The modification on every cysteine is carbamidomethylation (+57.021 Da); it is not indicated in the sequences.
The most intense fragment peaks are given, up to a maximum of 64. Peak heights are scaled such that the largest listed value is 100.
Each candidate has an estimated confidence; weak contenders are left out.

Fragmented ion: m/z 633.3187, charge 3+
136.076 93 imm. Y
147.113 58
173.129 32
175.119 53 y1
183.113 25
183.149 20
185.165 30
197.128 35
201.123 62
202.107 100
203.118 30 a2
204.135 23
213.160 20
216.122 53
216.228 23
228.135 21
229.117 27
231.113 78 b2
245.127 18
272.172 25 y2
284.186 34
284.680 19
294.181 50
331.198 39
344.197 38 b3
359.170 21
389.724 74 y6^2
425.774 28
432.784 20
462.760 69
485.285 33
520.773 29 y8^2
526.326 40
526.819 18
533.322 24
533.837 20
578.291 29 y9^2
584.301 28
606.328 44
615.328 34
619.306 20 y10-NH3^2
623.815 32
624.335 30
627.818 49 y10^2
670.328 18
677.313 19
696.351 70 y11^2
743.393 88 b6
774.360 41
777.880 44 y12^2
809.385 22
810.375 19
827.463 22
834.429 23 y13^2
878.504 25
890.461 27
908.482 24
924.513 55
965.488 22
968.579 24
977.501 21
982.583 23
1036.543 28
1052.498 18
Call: [+26.0157]-FGLYHVDFDHVNRPR (confidence 90%)
Monoisotopic mass: 1896.9383 Da; Precursor error: -2.1 ppm; Explained intensity: 33%; Backbone bonds with an ion: 9 of 14; Precursor neutral mass: 1896.934 Da

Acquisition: Taxonomy: Mus musculus. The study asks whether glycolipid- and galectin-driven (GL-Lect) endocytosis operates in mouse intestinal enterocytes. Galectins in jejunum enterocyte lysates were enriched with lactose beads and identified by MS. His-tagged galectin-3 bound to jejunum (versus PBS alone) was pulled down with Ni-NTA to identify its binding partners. Conditions of this sample: strain: C57BL/6; material: jejunum enterocytes. The protease here was trypsin. Method used for fragmentation: HCD.